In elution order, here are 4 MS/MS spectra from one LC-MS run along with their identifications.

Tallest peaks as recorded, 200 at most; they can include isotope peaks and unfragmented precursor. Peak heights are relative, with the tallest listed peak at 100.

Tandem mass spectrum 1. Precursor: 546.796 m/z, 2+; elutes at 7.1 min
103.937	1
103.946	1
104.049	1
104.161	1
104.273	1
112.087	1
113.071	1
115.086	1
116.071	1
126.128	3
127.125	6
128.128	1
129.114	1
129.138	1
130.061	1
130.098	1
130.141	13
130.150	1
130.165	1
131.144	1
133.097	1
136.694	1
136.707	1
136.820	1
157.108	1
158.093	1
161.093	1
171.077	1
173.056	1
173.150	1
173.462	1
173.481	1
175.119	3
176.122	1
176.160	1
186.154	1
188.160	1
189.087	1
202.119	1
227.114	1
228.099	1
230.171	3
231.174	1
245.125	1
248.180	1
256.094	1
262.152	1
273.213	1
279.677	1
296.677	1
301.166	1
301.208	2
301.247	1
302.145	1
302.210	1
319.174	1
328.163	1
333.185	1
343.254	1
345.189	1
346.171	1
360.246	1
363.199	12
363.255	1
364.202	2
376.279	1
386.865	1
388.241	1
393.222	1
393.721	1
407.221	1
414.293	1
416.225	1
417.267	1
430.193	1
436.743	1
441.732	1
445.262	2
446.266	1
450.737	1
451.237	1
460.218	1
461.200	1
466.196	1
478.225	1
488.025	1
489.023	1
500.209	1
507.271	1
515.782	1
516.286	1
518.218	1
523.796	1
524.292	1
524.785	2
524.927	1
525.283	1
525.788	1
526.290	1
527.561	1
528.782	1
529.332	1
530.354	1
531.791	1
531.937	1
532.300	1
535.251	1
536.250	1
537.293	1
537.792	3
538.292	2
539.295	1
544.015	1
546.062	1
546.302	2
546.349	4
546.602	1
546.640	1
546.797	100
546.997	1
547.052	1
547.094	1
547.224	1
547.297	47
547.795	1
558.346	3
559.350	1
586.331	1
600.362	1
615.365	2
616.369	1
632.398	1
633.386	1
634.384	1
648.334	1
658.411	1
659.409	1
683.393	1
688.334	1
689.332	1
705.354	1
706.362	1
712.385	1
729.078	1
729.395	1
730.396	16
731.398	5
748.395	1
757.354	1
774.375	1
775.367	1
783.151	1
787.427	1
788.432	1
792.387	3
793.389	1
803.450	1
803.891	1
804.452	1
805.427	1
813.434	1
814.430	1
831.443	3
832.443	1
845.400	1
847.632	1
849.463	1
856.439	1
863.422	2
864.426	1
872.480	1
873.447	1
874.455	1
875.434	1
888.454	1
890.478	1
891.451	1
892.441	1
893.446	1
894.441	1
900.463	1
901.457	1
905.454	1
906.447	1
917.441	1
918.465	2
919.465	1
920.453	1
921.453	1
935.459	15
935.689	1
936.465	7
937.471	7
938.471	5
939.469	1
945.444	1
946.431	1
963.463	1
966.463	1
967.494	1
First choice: (+229.16)-ASGLGDTSR (very strong, 99%)
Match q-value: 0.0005
Annotated peaks:
mz,ion
175.119,y1
262.152,y2
363.199,y3
478.225,y4
535.251,y5
648.334,y6
705.354,y7
792.387,y8
301.208,b1
388.241,b2
445.262,b3
558.346,b4
615.365,b5
730.396,b6
831.443,b7
157.108,y1-H2O
158.093,y1-NH3
245.125,y2-NH3
345.189,y3-H2O
346.171,y3-NH3
460.218,y4-H2O
461.200,y4-NH3
518.218,y5-NH3
688.334,y7-NH3
774.375,y8-H2O
775.367,y8-NH3
712.385,b6-H2O
813.434,b7-H2O
900.463,b8-H2O
273.213,a1
360.246,a2
417.267,a3
530.354,a4
803.450,a7
537.792,prec-H2O^2
546.797,prec^2
161.093,int. TS-CO
171.077,int. TS-H2O
173.056,int. GD
189.087,int. TS
112.087,imm R-NH3
129.114,imm R
230.171,intact tag
126.128,reporter ion
127.125,reporter ion
128.128,reporter ion
129.138,reporter ion
130.141,reporter ion
131.144,reporter ion
176.122,y1 isotope
231.174,intact tag isotope
302.210,b1 isotope
364.202,y3 isotope
446.266,b3 isotope
536.250,y5 isotope
538.292,prec-H2O^2 isotope
559.350,b4 isotope
616.369,b5 isotope
689.332,y7-NH3 isotope
706.362,y7 isotope
731.398,b6 isotope
793.389,y8 isotope
804.452,a7 isotope
814.430,b7-H2O isotope
832.443,b7 isotope

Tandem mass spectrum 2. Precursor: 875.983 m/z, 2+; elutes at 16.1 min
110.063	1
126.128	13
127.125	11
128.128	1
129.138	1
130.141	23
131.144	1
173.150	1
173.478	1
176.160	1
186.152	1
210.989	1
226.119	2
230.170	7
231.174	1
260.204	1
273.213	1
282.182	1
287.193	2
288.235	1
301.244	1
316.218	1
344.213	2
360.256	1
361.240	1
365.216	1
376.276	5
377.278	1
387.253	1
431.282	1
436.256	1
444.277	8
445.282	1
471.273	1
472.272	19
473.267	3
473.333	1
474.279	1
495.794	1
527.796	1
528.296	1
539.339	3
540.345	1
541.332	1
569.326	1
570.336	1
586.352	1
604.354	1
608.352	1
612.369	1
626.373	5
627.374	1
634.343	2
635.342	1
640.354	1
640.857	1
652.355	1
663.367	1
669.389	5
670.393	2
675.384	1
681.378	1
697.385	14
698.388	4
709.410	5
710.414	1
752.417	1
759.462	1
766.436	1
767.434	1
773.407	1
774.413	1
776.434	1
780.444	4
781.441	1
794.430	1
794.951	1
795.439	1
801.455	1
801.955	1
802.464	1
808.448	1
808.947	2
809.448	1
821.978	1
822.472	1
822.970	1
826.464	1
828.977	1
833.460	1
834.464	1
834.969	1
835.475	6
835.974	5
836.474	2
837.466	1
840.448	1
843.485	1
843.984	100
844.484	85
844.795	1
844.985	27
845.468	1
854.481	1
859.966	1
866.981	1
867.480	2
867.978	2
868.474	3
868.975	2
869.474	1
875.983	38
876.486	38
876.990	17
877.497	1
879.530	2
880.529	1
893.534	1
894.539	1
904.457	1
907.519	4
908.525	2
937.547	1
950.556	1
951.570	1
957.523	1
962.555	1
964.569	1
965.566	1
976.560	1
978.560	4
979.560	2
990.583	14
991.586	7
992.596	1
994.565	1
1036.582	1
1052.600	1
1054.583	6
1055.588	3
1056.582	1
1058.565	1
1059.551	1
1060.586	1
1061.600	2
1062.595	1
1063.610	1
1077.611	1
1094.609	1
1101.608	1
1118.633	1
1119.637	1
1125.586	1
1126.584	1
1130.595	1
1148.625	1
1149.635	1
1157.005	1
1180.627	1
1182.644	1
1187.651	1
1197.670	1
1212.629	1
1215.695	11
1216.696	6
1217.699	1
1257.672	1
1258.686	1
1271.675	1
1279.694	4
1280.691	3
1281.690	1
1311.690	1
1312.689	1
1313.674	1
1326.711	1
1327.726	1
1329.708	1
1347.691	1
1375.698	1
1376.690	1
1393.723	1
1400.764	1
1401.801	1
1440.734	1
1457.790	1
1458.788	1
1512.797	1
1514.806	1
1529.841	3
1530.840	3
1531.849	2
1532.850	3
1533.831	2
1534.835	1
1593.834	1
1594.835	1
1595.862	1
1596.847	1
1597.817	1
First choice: (+229.16)-GGQPQPLAM(+15.99)SYK(+229.16) (very strong, 99%)
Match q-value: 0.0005
Annotated peaks:
mz,ion
376.276,y1
539.339,y2
626.373,y3
773.407,y4
957.523,y6
1054.583,y7
527.796,y7^2
1182.644,y8
1279.694,y9
640.354,y9^2
287.193,b1
344.213,b2
472.272,b3
569.326,b4
697.385,b5
794.430,b6
907.519,b7
978.560,b8
1125.586,b9
1212.629,b10
1375.698,b11
709.410,y4-CH4SO
780.444,y5-CH4SO
893.534,y6-CH4SO
990.583,y7-CH4SO
495.794,y7-CH4SO^2
1215.695,y9-CH4SO
608.352,y9-CH4SO^2
776.434,b6-H2O
1061.600,b9-CH4SO
1148.625,b10-CH4SO
1311.690,b11-CH4SO
316.218,a2
444.277,a3
541.332,a4
669.389,a5
879.530,a7
1347.691,a11
843.984,prec-CH4SO^2
866.981,prec-H2O^2
875.983,prec^2
282.182,int. PLA
436.256,int. PQPL
230.170,intact tag
126.128,reporter ion
127.125,reporter ion
128.128,reporter ion
129.138,reporter ion
130.141,reporter ion
131.144,reporter ion
231.174,intact tag isotope
377.278,y1 isotope
445.282,a3 isotope
528.296,y7^2 isotope
540.345,y2 isotope
627.374,y3 isotope
640.857,y9^2 isotope
670.393,a5 isotope
698.388,b5 isotope
710.414,y4-CH4SO isotope
774.413,y4 isotope
781.441,y5-CH4SO isotope
795.439,b6 isotope
844.484,prec-CH4SO^2 isotope
844.985,prec-CH4SO^2 2nd isotope
867.480,prec-H2O^2 isotope
867.978,prec-H2O^2 2nd isotope
868.474,prec-H2O^2 3rd isotope
876.486,prec^2 isotope
876.990,prec^2 2nd isotope
877.497,prec^2 3rd isotope
880.529,a7 isotope
894.539,y6-CH4SO isotope
908.525,b7 isotope
979.560,b8 isotope
991.586,y7-CH4SO isotope
992.596,y7-CH4SO 2nd isotope
1055.588,y7 isotope
1056.582,y7 2nd isotope
1062.595,b9-CH4SO isotope
1126.584,b9 isotope
1149.635,b10-CH4SO isotope
1216.696,y9-CH4SO isotope
1217.699,y9-CH4SO 2nd isotope
1280.691,y9 isotope
1281.690,y9 2nd isotope
1312.689,b11-CH4SO isotope
1376.690,b11 isotope

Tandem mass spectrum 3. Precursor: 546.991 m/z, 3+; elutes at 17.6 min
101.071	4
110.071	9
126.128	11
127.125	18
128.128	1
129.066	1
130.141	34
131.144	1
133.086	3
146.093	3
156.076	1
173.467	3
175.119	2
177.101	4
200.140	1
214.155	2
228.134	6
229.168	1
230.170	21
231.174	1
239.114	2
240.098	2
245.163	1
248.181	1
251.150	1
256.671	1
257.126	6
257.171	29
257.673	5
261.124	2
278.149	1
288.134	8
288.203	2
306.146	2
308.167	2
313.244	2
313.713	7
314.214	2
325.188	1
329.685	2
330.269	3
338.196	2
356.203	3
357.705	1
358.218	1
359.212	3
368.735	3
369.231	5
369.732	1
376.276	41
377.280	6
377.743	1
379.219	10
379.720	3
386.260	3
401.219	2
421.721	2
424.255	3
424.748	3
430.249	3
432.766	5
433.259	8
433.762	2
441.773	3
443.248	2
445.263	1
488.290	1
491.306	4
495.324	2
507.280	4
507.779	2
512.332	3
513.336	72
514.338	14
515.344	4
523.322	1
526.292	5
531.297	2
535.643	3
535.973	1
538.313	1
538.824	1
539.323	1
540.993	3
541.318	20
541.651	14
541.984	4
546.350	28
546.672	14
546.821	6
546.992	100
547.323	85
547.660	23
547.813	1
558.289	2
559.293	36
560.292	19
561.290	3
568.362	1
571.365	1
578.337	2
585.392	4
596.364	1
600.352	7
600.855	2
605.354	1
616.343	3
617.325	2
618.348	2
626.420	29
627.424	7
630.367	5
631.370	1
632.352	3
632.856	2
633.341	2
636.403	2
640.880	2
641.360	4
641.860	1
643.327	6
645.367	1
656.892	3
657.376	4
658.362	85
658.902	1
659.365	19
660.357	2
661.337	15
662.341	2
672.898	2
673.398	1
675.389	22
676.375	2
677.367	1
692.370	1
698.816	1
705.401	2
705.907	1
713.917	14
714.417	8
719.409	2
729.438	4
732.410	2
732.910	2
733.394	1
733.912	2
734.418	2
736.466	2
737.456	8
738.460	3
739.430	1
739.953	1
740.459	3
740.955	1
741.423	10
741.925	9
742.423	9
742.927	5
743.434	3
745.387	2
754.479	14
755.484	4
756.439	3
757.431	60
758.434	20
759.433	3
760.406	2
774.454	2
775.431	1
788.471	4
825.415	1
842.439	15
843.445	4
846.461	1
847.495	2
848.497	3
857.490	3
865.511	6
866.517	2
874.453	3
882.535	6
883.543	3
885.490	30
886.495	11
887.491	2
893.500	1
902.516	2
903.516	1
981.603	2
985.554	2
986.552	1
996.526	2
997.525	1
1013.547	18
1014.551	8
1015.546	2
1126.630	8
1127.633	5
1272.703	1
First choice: (+229.16)-EAEVVQQLHK(+229.16) (very strong, 99%)
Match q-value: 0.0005
Annotated peaks:
mz,ion
376.276,y1
513.336,y2
257.171,y2^2
626.420,y3
313.713,y3^2
754.479,y4
377.743,y4^2
882.535,y5
441.773,y5^2
981.603,y6
491.306,y6^2
640.880,y9^2
359.212,b1
430.249,b2
559.293,b3
658.362,b4
757.431,b5
885.490,b6
1013.547,b7
1126.630,b8
632.352,b9^2
495.324,y2-H2O
736.466,y4-H2O
737.456,y4-NH3
369.231,y4-NH3^2
865.511,y5-NH3
433.259,y5-NH3^2
996.526,b7-NH3
531.297,a3
630.367,a4
729.438,a5
857.490,a6
985.554,a7
540.993,prec-H2O^3
541.318,prec-NH3^3
546.992,prec^3
200.140,int. VQ-CO
228.134,int. VQ
251.150,int. LH
257.126,int. QQ
101.071,imm Q
110.071,imm H
230.170,intact tag
126.128,reporter ion
127.125,reporter ion
128.128,reporter ion
130.141,reporter ion
131.144,reporter ion
231.174,intact tag isotope
257.673,y2^2 isotope
314.214,y3^2 isotope
369.732,y4-NH3^2 isotope
377.280,y1 isotope
433.762,y5-NH3^2 isotope
514.338,y2 isotope
515.344,y2 2nd isotope
541.651,prec-NH3^3 isotope
541.984,prec-NH3^3 2nd isotope
547.323,prec^3 isotope
547.660,prec^3 2nd isotope
560.292,b3 isotope
561.290,b3 2nd isotope
627.424,y3 isotope
631.370,a4 isotope
632.856,b9^2 isotope
659.365,b4 isotope
738.460,y4-NH3 isotope
755.484,y4 isotope
758.434,b5 isotope
759.433,b5 2nd isotope
866.517,y5-NH3 isotope
883.543,y5 isotope
886.495,b6 isotope
986.552,a7 isotope
997.525,b7-NH3 isotope
1014.551,b7 isotope
1015.546,b7 2nd isotope
1127.633,b8 isotope

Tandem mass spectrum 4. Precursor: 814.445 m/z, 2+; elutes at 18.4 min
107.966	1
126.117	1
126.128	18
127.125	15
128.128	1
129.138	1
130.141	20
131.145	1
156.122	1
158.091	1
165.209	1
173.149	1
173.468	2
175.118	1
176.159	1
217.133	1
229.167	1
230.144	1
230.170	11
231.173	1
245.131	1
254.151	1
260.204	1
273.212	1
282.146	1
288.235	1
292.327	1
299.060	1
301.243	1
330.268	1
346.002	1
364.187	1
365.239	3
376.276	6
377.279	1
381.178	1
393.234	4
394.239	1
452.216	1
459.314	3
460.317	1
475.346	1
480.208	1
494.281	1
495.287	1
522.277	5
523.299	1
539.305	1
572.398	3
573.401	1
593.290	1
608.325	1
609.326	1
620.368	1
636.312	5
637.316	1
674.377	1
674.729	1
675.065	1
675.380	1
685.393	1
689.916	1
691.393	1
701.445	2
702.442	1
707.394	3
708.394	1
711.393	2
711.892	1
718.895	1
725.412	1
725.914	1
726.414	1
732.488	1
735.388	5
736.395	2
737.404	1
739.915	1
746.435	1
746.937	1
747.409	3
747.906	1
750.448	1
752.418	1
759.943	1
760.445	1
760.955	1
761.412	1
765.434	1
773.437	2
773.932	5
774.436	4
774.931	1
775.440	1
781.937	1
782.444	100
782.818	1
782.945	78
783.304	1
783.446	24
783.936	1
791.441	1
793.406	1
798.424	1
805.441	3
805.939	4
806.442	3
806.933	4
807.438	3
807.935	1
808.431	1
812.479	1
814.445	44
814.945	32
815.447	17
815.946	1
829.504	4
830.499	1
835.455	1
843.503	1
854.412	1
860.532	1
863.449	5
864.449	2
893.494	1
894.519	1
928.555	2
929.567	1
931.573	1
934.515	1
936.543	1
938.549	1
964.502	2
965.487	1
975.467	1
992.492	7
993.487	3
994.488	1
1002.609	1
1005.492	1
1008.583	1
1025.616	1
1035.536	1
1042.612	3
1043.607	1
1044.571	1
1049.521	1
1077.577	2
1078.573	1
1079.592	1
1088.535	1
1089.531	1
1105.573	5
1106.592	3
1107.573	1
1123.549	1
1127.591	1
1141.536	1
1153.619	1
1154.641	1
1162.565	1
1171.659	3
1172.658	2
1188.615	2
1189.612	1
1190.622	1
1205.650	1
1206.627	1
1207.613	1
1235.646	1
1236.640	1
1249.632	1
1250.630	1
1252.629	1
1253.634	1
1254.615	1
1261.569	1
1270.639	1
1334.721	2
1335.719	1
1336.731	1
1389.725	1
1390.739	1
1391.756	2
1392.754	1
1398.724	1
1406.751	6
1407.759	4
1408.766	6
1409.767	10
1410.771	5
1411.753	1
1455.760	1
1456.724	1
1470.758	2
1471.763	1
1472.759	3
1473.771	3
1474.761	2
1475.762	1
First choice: (+229.16)-YENVQELM(+15.99)K(+229.16) (very strong, 99%)
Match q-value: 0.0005
Annotated peaks:
mz,ion
376.276,y1
765.434,y4
893.494,y5
1106.592,y7
1235.646,y8
393.234,b1
522.277,b2
636.312,b3
735.388,b4
863.449,b5
992.492,b6
1105.573,b7
1252.629,b8
459.314,y2-CH4SO
572.398,y3-CH4SO
829.504,y5-CH4SO
1042.612,y7-CH4SO
1171.659,y8-CH4SO
975.467,b6-NH3
1088.535,b7-NH3
1188.615,b8-CH4SO
365.239,a1
494.281,a2
608.325,a3
707.394,a4
835.455,a5
1077.577,a7
782.444,prec-CH4SO^2
805.441,prec-H2O^2
805.939,prec-NH3^2
814.445,prec^2
230.170,intact tag
126.117,reporter ion
126.128,reporter ion
127.125,reporter ion
128.128,reporter ion
129.138,reporter ion
130.141,reporter ion
131.145,reporter ion
231.173,intact tag isotope
377.279,y1 isotope
394.239,b1 isotope
460.317,y2-CH4SO isotope
495.287,a2 isotope
573.401,y3-CH4SO isotope
609.326,a3 isotope
637.316,b3 isotope
708.394,a4 isotope
736.395,b4 isotope
737.404,b4 2nd isotope
782.945,prec-CH4SO^2 isotope
783.446,prec-CH4SO^2 2nd isotope
806.442,prec-NH3^2 isotope
814.945,prec^2 isotope
815.447,prec^2 2nd isotope
815.946,prec^2 3rd isotope
864.449,b5 isotope
993.487,b6 isotope
994.488,b6 2nd isotope
1043.607,y7-CH4SO isotope
1078.573,a7 isotope
1089.531,b7-NH3 isotope
1172.658,y8-CH4SO isotope
1189.612,b8-CH4SO isotope
1190.622,b8-CH4SO 2nd isotope
1236.640,y8 isotope
1253.634,b8 isotope

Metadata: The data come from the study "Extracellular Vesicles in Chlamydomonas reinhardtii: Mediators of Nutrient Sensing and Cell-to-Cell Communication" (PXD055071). The specimen is from Chlamydomonas reinhardtii. Recorded for this sample: material: extracellular vesicles from culture medium. Proteins were digested with trypsin. Spectra from Orbitrap Fusion, fragmentation method HCD.